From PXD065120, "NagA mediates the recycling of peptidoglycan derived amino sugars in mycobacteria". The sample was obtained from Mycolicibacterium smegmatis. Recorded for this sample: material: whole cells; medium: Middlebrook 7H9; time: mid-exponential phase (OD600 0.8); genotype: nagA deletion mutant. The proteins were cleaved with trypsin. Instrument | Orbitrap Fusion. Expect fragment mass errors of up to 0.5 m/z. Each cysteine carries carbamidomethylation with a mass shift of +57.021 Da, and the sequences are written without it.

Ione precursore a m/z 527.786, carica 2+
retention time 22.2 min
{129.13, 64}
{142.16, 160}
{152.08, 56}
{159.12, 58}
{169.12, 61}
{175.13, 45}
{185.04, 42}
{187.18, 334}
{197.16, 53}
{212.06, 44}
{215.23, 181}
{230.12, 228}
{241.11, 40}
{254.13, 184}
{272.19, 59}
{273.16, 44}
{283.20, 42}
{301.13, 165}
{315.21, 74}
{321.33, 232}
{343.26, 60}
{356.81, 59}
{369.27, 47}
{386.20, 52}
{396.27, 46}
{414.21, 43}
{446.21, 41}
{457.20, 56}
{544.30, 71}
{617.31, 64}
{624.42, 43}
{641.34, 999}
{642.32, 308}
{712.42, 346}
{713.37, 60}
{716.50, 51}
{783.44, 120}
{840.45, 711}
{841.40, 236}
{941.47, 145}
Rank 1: LTGAAPSGAGPR, near certain
Theoretical neutral mass: 1053.5567 Da
Explained intensity: 78%
Bond coverage: 7 of 11
Observed mass: 1053.557 Da
Order taken from the database: G3-A4, G8-P11
Fragment matches: 175.13 -> y1; 457.20 -> y5; 544.30 -> y6; 641.34 -> y7; 321.33 -> y7^2; 712.42 -> y8; 356.81 -> y8^2; 840.45 -> y10; 941.47 -> y11; 215.23 -> b2; 343.26 -> b4; 414.21 -> b5; 624.42 -> y7-NH3; 197.16 -> b2-H2O; 254.13 -> b3-H2O; 396.27 -> b5-H2O; 187.18 -> a2; 315.21 -> a4; 386.20 -> a5; 783.44 -> y9 or b10; 642.32 -> y7 isotope; 713.37 -> y8 isotope; 841.40 -> y10 isotope